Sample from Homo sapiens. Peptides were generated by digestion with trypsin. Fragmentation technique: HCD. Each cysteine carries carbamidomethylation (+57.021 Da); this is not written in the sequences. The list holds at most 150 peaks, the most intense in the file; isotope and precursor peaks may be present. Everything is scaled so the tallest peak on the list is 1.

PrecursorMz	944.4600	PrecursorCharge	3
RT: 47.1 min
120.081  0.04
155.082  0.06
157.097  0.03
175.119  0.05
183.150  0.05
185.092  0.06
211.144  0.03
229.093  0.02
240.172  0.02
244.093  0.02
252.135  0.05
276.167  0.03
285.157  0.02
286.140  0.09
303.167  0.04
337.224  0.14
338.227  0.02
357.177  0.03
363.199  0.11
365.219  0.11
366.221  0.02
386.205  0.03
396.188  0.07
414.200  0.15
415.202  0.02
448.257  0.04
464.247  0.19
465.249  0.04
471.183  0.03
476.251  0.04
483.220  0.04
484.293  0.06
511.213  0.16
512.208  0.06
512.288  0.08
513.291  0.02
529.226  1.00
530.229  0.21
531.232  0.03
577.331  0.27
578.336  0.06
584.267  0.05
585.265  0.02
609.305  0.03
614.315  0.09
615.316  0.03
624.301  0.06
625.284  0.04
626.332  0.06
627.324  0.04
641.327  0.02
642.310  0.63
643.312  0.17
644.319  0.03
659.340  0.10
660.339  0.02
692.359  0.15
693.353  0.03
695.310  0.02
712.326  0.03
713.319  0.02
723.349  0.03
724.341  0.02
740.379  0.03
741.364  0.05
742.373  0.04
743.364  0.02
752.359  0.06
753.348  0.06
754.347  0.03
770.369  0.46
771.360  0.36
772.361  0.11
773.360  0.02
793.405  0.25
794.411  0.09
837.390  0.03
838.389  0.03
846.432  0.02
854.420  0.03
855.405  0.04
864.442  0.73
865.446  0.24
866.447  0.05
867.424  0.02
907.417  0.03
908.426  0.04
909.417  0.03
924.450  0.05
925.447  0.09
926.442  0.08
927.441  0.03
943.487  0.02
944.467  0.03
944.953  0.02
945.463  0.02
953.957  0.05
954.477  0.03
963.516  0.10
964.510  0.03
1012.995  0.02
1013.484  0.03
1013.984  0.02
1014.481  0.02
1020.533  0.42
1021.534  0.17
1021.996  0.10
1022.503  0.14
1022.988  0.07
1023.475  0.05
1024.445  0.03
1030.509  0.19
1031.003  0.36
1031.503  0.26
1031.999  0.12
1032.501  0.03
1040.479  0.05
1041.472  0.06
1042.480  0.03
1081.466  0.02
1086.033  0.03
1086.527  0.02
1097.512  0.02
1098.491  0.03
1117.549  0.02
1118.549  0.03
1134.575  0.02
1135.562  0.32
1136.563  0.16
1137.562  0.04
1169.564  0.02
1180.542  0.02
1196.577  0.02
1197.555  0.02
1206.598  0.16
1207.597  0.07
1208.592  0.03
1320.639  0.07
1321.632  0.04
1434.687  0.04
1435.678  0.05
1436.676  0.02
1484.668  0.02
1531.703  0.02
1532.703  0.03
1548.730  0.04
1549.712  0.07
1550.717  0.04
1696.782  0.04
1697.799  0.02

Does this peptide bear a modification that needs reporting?
Yes, this peptide carries acetylation on the N-terminus.

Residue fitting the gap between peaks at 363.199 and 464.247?
Between the peaks lies a gap of 101.048, matching threonine (T), for which the residue mass is 101.048.

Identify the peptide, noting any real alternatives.
1. (+42.01)-SGTQDIQPGPLFNNNADGVATDITSTR: 90%

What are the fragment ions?
864.442 [y8+], 1020.533 [y10+], 1031.003 [y20++ iso1], 1135.562 [y11+], 577.331 [y5+], 1031.503 [y20++ iso2], 793.405 [y7+], 865.446 [y8+ iso1], 464.247 [y4+], 1030.509 [y20++], 1021.534 [y10+ iso1], 1206.598 [y12+], 1136.563 [y11+ iso1], 692.359 [y6+], 1022.503 [y20-NH3++ iso1], 1031.999 [y20++ iso3], 365.219 [internal-PGPL], 363.199 [y3+], 963.516 [y9+], 1021.996 [y20-NH3++], 794.411 [y7+ iso1], 512.288 [internal-PGPLF], 1207.597 [y12+ iso1], 1320.639 [y13+], 626.332 [internal-PGPLFN], 578.336 [y5+ iso1], 175.119 [y1+], 866.447 [y8+ iso2], 252.135 [internal-PGP], 1023.475 [b10+], 1435.678 [y14+ iso1], 1434.687 [y14+], 120.081 [immonium F], 1321.632 [y13+ iso1], 1548.730 [y15+], 465.249 [y4+ iso1], 1696.782 [b16+], 1137.562 [y11+ iso2], 276.167 [y2+], 1086.033 [y21-NH3++], 1532.703 [y15-NH3+ iso1], 357.177 [internal-QDI], 1118.549 [b11-H2O+], 1208.592 [y12+ iso2], 1117.549 [y11-H2O+], 244.093 [internal-ADG], 846.432 [y8-H2O+], 1086.527 [y21-NH3++ iso1], 1531.703 [y15-NH3+], 1697.799 [b16+ iso1], 366.221 [internal-PGPL iso1], 513.291 [internal-PGPLF iso1], 1436.676 [y14+ iso2]

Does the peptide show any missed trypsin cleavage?
There are none.